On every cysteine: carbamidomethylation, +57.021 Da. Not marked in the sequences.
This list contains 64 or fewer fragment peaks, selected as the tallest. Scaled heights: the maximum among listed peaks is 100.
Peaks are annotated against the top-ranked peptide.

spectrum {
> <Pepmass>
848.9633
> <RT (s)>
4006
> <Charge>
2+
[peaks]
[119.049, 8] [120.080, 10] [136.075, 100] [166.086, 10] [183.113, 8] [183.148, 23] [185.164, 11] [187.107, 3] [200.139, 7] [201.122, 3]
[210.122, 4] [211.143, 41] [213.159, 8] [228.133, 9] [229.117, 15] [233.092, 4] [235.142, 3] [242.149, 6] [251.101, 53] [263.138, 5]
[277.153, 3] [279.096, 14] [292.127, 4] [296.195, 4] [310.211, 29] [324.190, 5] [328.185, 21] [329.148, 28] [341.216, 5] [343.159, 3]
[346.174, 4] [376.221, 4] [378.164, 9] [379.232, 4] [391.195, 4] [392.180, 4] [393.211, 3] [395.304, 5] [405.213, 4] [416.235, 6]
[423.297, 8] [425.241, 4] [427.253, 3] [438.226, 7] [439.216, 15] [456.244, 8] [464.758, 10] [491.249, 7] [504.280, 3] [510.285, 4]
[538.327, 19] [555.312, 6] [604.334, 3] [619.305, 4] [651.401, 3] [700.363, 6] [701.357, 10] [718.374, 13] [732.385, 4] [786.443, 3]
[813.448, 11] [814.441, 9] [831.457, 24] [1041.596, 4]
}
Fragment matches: 166.086 y1 +F; 329.148 y2 +Y; 228.133 b2 +QV; 341.216 b3 +L; 456.244 b4 +D; 555.312 b5 +V; 718.374 b6 +Y; 831.457 b7 +L; 1041.596 b9 +PL; 210.122 b2-H2O; 324.190 b3-NH3; 439.216 b4-NH3; 700.363 b6-H2O; 813.448 b7-H2O; 200.139 a2; 183.148 internal-LP-CO; 185.164 internal-VL-CO; 201.122 internal-LD-CO; 211.143 internal-LP; 213.159 internal-VL; 229.117 internal-LD; 235.142 internal-VY-CO; 251.101 internal-DY-CO; 263.138 internal-VY; 277.153 internal-YL; 279.096 internal-DY; 310.211 internal-PLV; 328.185 internal-VLD; 376.221 internal-VYL; 378.164 internal-DVY; 392.180 internal-IDY; 423.297 internal-LPLV; 427.253 internal-VLDV; 491.249 internal-LDVY; 120.080 imm. F; 136.075 imm. Y
ID: QVLDVYLPLVIDYF
Est. probability: 99%
Theoretical neutral mass: 1695.9124 Da
Mass error: -0.2 ppm
Cleavages seen: 9 of 13
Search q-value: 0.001
Cleavage: one end was not made by the enzyme
Stretches of unproven order: Q1-V2, P8-L9, V10-D12

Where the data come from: Runs compare knockout and wild-type samples across two acquisition batches. The later batch pairs liver and lung samples from individual knockout and wild-type animals; the earlier batch splits samples into H and L groups. Enzyme used for proteolysis: trypsin. Method used for fragmentation: HCD.